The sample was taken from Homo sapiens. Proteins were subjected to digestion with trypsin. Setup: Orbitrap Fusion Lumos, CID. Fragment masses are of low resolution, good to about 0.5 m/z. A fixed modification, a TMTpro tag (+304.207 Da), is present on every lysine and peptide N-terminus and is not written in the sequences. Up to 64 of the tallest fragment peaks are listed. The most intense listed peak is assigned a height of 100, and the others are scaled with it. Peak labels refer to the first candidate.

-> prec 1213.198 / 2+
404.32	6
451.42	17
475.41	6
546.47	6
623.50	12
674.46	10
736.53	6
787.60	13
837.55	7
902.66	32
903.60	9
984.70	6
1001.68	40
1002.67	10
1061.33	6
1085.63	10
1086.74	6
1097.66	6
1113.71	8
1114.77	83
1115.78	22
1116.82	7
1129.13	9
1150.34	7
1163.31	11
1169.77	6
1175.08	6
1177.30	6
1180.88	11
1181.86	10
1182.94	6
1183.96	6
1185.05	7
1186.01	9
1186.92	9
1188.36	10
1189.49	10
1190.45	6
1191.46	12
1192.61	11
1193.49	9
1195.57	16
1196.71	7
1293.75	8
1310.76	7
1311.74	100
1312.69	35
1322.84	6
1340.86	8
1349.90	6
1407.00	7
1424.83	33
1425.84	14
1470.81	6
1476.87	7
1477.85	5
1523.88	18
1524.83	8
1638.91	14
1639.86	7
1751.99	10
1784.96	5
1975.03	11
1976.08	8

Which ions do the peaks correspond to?
y(1) 451.42 | y(3) 623.50 | y(4) 736.53 | y(5) 837.55 | y(7) 1085.63 | y(9) 1311.74 | y(10) 1424.83 | y(11) 1523.88 | y(12) 1638.91 | y(13) 1751.99 | b(1) 404.32 | b(2) 475.41 | b(3) 546.47 | b(4) 674.46 | b(5) 787.60 | b(6) 902.66 | b(7) 1001.68 | b(8) 1114.77 | b(10) 1340.86 | b(16) 1975.03 | y(9)-H2O 1293.75 | b(8)-NH3 1097.66 | b(10)-H2O 1322.84 | b(14)-H2O 1784.96 | b(6) isotope 903.60 | b(7) isotope 1002.67 | b(8) isotope 1115.78 | y(9) isotope 1312.69 | y(10) isotope 1425.84 | y(11) isotope 1524.83 | y(12) isotope 1639.86 | b(16) isotope 1976.08

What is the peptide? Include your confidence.
#1 VAAQLDVLPETFTLGDK (99%)

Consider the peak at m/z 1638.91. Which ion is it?
You are looking at y(12) at m/z 1638.91, which corresponds to the last 12 residues (DVLPETFTLGDK), charge 1+.

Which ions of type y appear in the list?
y1, y3, y4, y5, y7, y9, y10, y11, y12 and y13.

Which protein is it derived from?
Receptor-type tyrosine-protein phosphatase F (PTPRF, P10586), residues 1187 to 1203.